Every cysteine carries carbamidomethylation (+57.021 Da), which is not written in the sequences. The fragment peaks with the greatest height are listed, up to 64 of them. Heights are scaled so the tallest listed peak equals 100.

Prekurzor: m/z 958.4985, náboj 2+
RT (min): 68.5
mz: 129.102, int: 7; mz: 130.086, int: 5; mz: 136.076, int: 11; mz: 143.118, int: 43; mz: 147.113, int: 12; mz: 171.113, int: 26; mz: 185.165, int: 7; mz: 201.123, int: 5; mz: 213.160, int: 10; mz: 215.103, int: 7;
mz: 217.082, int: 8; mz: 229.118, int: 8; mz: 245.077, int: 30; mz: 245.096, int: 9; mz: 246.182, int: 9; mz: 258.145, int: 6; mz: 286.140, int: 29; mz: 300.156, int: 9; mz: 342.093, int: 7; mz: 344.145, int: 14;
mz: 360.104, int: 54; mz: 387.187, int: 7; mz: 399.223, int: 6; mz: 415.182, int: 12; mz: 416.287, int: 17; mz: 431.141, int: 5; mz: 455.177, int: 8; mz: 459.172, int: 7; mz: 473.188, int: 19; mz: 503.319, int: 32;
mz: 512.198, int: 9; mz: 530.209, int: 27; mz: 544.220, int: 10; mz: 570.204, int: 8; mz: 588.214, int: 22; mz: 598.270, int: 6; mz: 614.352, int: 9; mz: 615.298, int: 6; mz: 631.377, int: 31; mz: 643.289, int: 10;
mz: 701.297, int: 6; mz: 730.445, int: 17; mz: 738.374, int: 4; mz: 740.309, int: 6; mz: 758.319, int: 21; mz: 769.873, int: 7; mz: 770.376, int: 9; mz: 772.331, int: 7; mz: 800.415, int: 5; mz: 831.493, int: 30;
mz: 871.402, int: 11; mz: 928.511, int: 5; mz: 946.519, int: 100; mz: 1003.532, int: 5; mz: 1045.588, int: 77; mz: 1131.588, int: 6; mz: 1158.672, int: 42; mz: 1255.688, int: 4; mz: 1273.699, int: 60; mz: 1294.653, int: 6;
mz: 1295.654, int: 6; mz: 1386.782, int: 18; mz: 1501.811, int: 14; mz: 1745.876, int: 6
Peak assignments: {"946.519": "y9", "1045.588": "y10", "1273.699": "y12", "360.104": "internal DED", "143.118": "a2", "1158.672": "y11", "503.319": "y5", "631.377": "y6", "245.077": "internal DE", "831.493": "y8", "286.140": "b3", "530.209": "b5", "171.113": "b2", "758.319": "b7", "473.188": "internal DEDL", "1386.782": "y13", "730.445": "y7", "416.287": "y4", "344.145": "internal VDE", "1501.811": "y14", "147.113": "y1", "415.182": "b4", "871.402": "b8", "213.160": "internal LV", "643.289": "b6", "246.182": "y2", "614.352": "y6-NH3", "512.198": "b5-H2O", "229.118": "internal DL", "217.082": "internal DT", "459.172": "internal VDED", "185.165": "internal LV-CO", "387.187": "a4", "129.102": "y1-H2O", "342.093": "internal DED-H2O", "215.103": "internal VD", "1745.876": "y16", "740.309": "b7-H2O", "615.298": "a6", "258.145": "a3", "928.511": "y9-H2O", "130.086": "y1-NH3", "201.123": "internal TV", "1255.688": "y12-H2O"}
What it could be:
* AVDEDLDLVDTVQSGLVK (almost certain)
PTMs: none
Chemical formula: C82H138N20O32
Precursor mass error: +2.0 ppm
Cleavages seen: 15 of 17
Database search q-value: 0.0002
Observed mass: 1914.982 Da
Residues the ladder does not order: A1-V2, G15-L16

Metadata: Proteolysis: trypsin. These are HCD spectra acquired on Orbitrap Exploris 480.